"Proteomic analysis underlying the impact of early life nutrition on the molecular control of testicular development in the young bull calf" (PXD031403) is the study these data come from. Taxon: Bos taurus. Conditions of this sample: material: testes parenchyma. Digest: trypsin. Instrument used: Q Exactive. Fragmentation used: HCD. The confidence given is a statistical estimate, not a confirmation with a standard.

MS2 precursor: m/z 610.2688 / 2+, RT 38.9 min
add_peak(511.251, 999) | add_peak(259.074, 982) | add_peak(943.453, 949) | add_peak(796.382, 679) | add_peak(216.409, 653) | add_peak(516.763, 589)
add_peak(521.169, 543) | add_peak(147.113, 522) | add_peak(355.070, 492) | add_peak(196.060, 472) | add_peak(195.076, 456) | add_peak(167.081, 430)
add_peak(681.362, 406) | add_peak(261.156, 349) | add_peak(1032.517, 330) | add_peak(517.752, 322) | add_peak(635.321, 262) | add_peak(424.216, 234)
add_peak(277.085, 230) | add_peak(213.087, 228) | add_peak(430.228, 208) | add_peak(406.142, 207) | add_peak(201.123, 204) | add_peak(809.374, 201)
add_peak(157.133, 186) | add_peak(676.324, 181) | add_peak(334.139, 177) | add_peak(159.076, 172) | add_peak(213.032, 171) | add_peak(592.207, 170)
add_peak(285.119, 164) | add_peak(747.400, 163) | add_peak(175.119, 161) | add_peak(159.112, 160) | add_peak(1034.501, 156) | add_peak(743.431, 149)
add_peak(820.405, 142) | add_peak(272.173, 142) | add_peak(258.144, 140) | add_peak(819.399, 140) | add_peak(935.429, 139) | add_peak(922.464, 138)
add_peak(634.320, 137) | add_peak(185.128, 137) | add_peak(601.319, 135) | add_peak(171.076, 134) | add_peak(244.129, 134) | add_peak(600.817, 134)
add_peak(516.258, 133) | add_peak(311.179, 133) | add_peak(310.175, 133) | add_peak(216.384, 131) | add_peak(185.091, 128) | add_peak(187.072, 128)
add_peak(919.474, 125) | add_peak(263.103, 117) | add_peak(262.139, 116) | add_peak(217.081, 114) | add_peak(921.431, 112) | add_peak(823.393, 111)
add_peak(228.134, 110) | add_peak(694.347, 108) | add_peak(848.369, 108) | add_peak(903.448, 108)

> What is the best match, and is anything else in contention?
EM[Oxidation]FDAVSYNK
How sure: 0.99
Other candidates: none

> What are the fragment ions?
y1 at 147.113 | b2-CH4SO at 213.087 | y2-NH3 at 244.129 | AVS internal at 258.144 | b2-H2O at 259.074 | y2 at 261.156 | b2 at 277.085 | FDA internal at 334.139 | b3-H2O at 406.142 | y3 at 424.216 | y4 at 511.251 | b4-H2O at 521.169 | b5-H2O at 592.207 | y6 at 681.362 | y7 at 796.382 | y8 at 943.453